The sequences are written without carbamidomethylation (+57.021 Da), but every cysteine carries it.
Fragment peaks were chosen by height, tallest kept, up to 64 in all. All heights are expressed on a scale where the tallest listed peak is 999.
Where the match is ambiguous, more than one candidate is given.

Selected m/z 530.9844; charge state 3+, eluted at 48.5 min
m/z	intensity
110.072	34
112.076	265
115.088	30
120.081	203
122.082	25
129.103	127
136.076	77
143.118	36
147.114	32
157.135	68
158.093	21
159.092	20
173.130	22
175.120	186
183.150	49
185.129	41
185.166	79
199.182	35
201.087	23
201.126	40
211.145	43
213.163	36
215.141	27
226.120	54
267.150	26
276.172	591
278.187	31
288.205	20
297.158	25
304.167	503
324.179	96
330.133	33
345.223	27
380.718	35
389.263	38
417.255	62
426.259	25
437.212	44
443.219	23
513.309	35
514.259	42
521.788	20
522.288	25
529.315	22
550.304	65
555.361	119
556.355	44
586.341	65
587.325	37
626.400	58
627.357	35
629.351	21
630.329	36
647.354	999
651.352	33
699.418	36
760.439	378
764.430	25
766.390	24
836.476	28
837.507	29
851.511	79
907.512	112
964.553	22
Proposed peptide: ALAQ[Deamidated]EILPQAPIAVR (prob. 0.95)
Modified residues: deamidation on Q4
Chemical formula: C72H123N19O21
Monoisotopic mass: 1589.9141 Da
Explained intensity: 19%
Protein match: Enoyl-CoA hydratase domain-containing protein 2, mitochondrial (ECHDC2, Q86YB7)
Location: 226-240
Organism: Homo sapiens
Labelled peaks: 760.439 [y14++], 175.120 [y1], 555.361 [y5], 851.511 [y8], 157.135 [a2], 626.400 [y6], 514.259 [b5], 185.129 [b2], 278.187 [y5++], 345.223 [y3], 426.259 [y8++], 158.093 [y1-NH3]

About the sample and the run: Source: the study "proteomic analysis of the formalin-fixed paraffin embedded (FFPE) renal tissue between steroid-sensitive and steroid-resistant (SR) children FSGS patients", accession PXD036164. Sample source (organism): Homo sapiens. The sample: material: kidney biopsy, formalin-fixed paraffin-embedded; clinical group: focal segmental glomerulosclerosis (children). The sample was digested using trypsin. Spectra were recorded on Q Exactive HF using HCD fragmentation.